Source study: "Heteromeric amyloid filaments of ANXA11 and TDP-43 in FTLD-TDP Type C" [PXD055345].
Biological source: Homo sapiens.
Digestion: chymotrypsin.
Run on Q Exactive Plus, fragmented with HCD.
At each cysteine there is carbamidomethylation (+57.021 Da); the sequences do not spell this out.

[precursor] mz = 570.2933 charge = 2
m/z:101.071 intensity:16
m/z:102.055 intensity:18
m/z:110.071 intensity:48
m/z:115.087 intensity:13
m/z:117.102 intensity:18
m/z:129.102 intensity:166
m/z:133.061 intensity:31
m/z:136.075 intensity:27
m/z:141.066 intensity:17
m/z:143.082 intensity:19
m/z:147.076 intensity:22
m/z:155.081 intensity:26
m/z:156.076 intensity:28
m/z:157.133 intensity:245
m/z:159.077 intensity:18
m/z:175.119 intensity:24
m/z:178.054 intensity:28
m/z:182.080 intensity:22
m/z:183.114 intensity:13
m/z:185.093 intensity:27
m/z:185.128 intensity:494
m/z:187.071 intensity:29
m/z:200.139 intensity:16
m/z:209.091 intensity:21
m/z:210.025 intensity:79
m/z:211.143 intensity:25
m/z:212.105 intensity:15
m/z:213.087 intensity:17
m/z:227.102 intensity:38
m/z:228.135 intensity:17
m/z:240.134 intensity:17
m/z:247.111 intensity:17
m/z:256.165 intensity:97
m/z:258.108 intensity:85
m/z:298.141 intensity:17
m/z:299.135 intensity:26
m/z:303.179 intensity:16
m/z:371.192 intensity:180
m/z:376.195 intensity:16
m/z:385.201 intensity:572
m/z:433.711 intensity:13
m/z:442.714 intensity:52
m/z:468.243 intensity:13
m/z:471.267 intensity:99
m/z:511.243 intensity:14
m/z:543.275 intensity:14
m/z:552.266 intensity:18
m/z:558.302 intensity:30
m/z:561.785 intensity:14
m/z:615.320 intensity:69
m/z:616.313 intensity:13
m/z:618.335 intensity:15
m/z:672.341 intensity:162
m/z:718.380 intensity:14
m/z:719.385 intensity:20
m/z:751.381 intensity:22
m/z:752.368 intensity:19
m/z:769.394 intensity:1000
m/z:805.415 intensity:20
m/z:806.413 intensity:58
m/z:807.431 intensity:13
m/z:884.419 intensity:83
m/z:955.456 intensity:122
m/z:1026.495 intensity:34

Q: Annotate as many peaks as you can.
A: 101.071 -> immonium Q; 115.087 -> AA-CO internal; 143.082 -> AA internal; 155.081 -> PG internal; 157.133 -> a2; 159.077 -> AD-CO internal; 175.119 -> y1; 185.093 -> SP internal; 185.128 -> b2; 187.071 -> AD internal; 212.105 -> PGG internal; 213.087 -> DP internal; 256.165 -> b3; 258.108 -> AAD internal; 299.135 -> PGGS internal; 303.179 -> y2; 371.192 -> b4; 376.195 -> y8-H2O^2; 385.201 -> y8^2; 433.711 -> y9-H2O^2; 442.714 -> y9^2; 468.243 -> b5; 471.267 -> y4; 558.302 -> y5; 561.785 -> precursor-NH3^2; 615.320 -> y6; 672.341 -> y7; 751.381 -> y8-H2O; 752.368 -> y8-NH3; 769.394 -> y8; 884.419 -> y9; 955.456 -> y10; 1026.495 -> y11

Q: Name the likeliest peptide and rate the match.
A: LAADPGGSPAQR
Probability: 0.99

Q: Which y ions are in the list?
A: y1, y2, y4, y5, y6, y7, y8, y9, y10 and y11.

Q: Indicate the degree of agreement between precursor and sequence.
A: Against the calculated m/z of 570.2938, the error is -0.9 ppm.

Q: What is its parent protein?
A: Alpha-tubulin N-acetyltransferase 1 (ATAT1, Q5SQI0), residues 308 to 319.

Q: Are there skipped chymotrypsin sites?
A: 1, after L1.